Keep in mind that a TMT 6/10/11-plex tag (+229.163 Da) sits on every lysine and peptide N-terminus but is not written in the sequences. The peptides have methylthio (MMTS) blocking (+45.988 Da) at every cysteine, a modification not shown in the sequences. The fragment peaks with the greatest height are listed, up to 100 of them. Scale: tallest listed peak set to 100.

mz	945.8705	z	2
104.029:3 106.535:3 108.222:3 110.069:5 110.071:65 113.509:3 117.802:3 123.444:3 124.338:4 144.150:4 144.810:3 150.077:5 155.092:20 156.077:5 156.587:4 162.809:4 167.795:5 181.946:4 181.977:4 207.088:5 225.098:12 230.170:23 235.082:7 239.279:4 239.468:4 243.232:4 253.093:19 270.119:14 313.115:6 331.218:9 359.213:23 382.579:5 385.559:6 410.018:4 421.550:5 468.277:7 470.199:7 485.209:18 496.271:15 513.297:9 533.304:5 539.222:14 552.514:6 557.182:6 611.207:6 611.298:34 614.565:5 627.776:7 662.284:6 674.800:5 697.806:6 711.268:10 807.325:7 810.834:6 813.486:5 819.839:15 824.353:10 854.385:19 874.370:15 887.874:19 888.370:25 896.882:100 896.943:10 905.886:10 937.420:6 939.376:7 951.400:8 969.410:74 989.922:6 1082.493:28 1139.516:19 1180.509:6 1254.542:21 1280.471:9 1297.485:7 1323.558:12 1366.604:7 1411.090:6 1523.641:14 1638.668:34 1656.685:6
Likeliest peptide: EHDNEDLGDS[Phospho]AENH
P(correct): 99%
Mods: phosphorylation on S10 | Formula: C69[13C]4H109N21[15N]O35P | Monoisotopic mass: 1889.7268 Da | Mass error: -0.2 ppm | Matched intensity: 59% | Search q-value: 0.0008 | Protein: Histidine-rich calcium-binding protein (Hrc, Q9WVE4) | Position in protein: 120-133 | Protein's organism: Mus musculus | Measured neutral mass: 1889.726 Da | Specificity: one end was not made by the enzyme
Labelled peaks: {"prec-H3PO4(2+)": 896.882, "b(6)": 969.410, "imm H": 110.071, "b(3)": 611.298, "b(7)": 1082.493, "intact tag": 230.170, "b(1)": 359.213, "b(9)": 1254.542, "b(8)": 1139.516, "y(2)-NH3": 253.093, "b(5)": 854.385, "b(2)": 496.271, "y(5)-H3PO4": 539.222, "b(12)-H3PO4": 1523.641, "y(2)": 270.119, "b(10)-H3PO4": 1323.558, "y(8)-H3PO4": 824.353, "b(10)(2+)": 711.268, "a(1)": 331.218, "b(6)-H2O": 951.400, "a(2)": 468.277, "y(12)-H3PO4": 1297.485, "y(9)-H3PO4": 939.376, "b(9)(2+)": 627.776, "y(4)": 470.199, "b(10)-H3PO4(2+)": 662.284, "b(11)-H3PO4(2+)": 697.806, "y(1)": 156.077}

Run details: The sample was taken from Mus musculus. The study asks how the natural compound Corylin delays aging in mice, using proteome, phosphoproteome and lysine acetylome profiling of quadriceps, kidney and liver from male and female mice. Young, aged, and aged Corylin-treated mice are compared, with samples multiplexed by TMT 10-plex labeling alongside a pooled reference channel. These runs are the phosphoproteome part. Tissue proteins extracted, trypsin digested, TMT 10-plex labeled and pooled; acetyl-lysine immunoaffinity enrichment, then TiO2 phosphopeptide enrichment of flow-through; 2D nanoLC-MS/MS on Dionex UltiMate 3000 with Orbitrap Fusion Lumos, MS2 quantification. Experimental condition: strain: C57BL/6J; material: quadriceps muscle; extract: TiO2 phosphopeptide enrichment (acetyl-lysine flow-through); sex: female; mixed groups: young, aged, aged + Corylin, pooled reference. Enzymatic digestion was performed using trypsin. Which instrument? Orbitrap Fusion Lumos.